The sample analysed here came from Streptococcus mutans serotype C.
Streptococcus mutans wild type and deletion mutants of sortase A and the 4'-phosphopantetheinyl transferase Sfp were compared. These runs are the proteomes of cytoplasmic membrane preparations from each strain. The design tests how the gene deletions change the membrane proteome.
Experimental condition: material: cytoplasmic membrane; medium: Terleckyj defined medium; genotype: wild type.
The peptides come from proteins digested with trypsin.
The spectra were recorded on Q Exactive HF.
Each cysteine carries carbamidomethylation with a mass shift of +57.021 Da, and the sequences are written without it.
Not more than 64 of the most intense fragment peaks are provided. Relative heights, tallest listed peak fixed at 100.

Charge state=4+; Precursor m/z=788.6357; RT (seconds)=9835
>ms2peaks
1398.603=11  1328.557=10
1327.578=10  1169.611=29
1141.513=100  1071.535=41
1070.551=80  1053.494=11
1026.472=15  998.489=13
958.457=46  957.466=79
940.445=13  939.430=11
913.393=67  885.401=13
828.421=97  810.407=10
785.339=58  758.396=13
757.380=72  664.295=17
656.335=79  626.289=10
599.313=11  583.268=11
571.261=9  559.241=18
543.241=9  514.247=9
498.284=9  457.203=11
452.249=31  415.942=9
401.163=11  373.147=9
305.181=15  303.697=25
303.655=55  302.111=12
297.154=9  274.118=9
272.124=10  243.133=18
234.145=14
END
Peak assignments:
  234.145 y2 +SK
  305.181 y3 +A
  452.249 y4 +F
  599.313 y5 +F
  656.335 y6 +G
  757.380 y7 +T
  828.421 y8 +A
  957.466 y9 +E
  1070.551 y10 +L
  1169.611 y11 +V
  998.489 y27(3+)
  559.241 b5
  785.339 b7 +PE
  913.393 b8 +Q
  457.203 b8(2+)
  1026.472 b9 +I
  1141.513 b10 +D
  571.261 b10(2+)
  1327.578 b11 +W
  664.295 b11(2+)
  1398.603 b12 +A
  810.407 y8-18
  940.445 y9-17
  885.401 a8
  243.133 EI internal
  272.124 DGV internal
  274.118 DW-28 internal
  302.111 DW internal
  373.147 DWA internal
  401.163 DGVE internal
  583.268 PEQID internal
Shortlist:
* SAERDPEQIDWAADGVEIVLEATGFFASK	0.99
Elemental formula: C140H211N35O48
Precursor mass error: -0.3 ppm
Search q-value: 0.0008
From protein: Glyceraldehyde-3-phosphate dehydrogenase (gapC, Q8DVV3)
Species: Streptococcus mutans
Precursor neutral mass: 3150.514 Da
Peptide ends: one end was not made by the enzyme
Stretches of unproven order: S1-A2, E3-D5, P6-E7, A13-I18, S28-K29